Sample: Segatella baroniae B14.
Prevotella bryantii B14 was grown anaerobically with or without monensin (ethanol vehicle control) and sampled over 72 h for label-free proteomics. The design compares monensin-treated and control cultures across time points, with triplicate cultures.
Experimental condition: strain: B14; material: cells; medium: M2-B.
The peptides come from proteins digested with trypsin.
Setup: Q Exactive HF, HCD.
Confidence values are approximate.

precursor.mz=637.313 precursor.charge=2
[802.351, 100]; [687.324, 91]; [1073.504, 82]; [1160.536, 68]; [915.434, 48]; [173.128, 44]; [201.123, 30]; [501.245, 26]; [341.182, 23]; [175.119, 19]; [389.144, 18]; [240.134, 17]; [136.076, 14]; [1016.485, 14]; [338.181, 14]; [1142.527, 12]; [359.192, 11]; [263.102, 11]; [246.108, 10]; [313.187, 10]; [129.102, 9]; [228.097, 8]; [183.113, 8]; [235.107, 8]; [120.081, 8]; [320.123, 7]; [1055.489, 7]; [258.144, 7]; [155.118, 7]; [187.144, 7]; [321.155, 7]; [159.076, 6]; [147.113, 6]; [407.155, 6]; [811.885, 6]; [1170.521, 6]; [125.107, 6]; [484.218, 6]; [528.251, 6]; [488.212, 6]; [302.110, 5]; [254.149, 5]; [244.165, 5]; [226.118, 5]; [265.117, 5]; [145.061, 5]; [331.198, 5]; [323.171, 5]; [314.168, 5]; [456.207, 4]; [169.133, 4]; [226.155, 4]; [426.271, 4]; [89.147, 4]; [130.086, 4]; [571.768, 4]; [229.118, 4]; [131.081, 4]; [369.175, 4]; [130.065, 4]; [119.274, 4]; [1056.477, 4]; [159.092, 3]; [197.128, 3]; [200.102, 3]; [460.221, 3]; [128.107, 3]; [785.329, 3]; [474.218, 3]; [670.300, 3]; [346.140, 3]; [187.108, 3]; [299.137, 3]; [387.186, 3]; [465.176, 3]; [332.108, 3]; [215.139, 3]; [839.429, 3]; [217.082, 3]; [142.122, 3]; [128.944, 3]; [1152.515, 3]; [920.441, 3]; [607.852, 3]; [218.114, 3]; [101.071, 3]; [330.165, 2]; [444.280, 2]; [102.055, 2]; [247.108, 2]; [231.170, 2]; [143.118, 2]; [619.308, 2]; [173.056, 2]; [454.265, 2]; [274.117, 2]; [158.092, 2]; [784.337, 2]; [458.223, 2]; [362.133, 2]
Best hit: LSGTIDWYYR
Reliability: 99%
PTMs: none | Elemental formula: C60H84N14O17 | Theoretical neutral mass: 1272.6139 Da | Backbone bonds with an ion: 9 of 9 | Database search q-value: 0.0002 | Organism: Segatella baroniae | Residues whose order the peaks leave open: none
Fragment matches: 131.081 internal-GT-CO, 136.076 imm(Y), 145.061 internal-SG, 158.092 y1-NH3, 159.076 internal-GT, 159.092 imm(W), 173.128 a2, 175.119 y1, 183.113 b2-H2O, 187.144 internal-TI-CO, 197.128 internal-TI-H2O, 201.123 b2, 215.139 internal-TI, 228.097 internal-SGT-H2O, 229.118 internal-ID, 240.134 b3-H2O, 246.108 internal-SGT, 258.144 b3, 321.155 y2-NH3, 330.165 internal-TID, 331.198 a4, 338.181 y2, 341.182 b4-H2O, 359.192 b4, 387.186 internal-GTID, 454.265 b5-H2O, 458.223 y6++, 465.176 internal-DWY, 484.218 y3-NH3, 501.245 y3, 528.251 y8-H2O++, 571.768 y9-H2O++, 670.300 y4-NH3, 687.324 y4, 784.337 y5-H2O, 785.329 y5-NH3, 802.351 y5, 915.434 y6, 1016.485 y7, 1055.489 y8-H2O, 1056.477 y8-NH3, 1073.504 y8, 1142.527 y9-H2O, 1160.536 y9